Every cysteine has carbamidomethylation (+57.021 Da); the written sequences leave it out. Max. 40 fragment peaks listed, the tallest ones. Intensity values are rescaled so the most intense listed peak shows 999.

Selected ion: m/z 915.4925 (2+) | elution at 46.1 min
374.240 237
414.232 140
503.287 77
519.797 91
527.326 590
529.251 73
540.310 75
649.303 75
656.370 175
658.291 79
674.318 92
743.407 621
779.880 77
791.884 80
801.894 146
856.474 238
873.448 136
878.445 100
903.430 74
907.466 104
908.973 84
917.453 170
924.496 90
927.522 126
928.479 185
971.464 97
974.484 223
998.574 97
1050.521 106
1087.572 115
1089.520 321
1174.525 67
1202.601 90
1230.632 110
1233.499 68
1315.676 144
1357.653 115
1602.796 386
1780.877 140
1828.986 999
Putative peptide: LIFVEDDAALSEPGVVR
Confidence in the match: 90%
Other contenders: nothing close
Molecular formula: C82H132N20O27; Mass error: +7.3 ppm; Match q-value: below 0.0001; Taxon: Caulobacter vibrioides; Observed mass: 1828.970 Da; Cleavage: one end was not made by the enzyme
Fragment annotation: y7 (743.407) | y5 (527.326) | y8 (856.474) | b3 (374.240) | b9 (974.484) | y6 (656.370) | y9 (927.522) | b10 (1087.572) | y13 (1357.653) | y10 (998.574) | b8 (903.430)

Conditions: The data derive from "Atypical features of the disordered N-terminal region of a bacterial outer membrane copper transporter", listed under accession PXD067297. The specimen is from Caulobacter vibrioides NA1000. Sample conditions: strain: NA1000; medium: PYE. Protein cleavage by trypsin. Instrument: timsTOF Pro.